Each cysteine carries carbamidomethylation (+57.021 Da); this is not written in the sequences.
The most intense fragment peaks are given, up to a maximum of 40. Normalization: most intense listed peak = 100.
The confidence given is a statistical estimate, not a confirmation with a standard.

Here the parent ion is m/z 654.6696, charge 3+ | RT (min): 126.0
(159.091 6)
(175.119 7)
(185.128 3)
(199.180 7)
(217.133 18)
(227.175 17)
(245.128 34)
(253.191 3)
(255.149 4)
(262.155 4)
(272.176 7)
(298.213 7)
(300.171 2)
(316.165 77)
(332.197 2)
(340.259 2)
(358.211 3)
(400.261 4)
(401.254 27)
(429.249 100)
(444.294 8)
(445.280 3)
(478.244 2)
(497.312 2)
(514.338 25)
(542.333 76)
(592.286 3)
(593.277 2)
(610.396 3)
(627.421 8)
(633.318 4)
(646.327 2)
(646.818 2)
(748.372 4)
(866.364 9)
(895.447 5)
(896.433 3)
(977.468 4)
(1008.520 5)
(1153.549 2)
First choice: GPGIVLCQEIFGVNATMR - highly likely
Molecular formula: C85H140N24O25S2
Mass error: +0.3 ppm
Bond coverage: 7 of 17
Measured neutral mass: 1960.987 Da
Ion assignments:
175.119 → y1
895.447 → y8
1008.520 → y9
633.318 → y11²⁺
748.372 → y7
592.286 → y5
478.244 → y4

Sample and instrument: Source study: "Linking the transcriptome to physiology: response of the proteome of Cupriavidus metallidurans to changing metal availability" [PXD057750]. The sample comes from Cupriavidus metallidurans CH34. Sample details: medium: Tris-buffered mineral salt medium with sodium gluconate. Proteins were cut into peptides with trypsin. Spectra from Orbitrap Exploris 480, fragmentation method HCD.